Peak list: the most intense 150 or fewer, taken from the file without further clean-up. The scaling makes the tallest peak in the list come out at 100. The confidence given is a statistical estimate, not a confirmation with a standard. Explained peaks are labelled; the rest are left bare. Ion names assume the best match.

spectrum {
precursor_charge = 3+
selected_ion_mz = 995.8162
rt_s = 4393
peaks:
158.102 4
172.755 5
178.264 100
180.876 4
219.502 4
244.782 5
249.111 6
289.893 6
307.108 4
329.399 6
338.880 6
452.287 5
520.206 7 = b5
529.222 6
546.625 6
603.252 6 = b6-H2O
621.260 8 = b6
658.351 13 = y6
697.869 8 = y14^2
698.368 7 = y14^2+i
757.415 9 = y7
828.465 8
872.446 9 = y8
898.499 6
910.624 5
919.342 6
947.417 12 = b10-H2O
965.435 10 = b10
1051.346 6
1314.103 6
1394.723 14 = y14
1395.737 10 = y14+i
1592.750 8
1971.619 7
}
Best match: EN[Ammonia-loss]GHVTISGSPEELGTPGPSLADVPGLESR (very weak, 35%)
Measured neutral mass: 2984.427 Da

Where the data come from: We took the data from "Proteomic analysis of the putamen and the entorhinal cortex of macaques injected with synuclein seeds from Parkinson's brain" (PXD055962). Digestion was done with trypsin. Tandem mass spectra were obtained on Orbitrap Fusion Lumos by means of HCD fragmentation.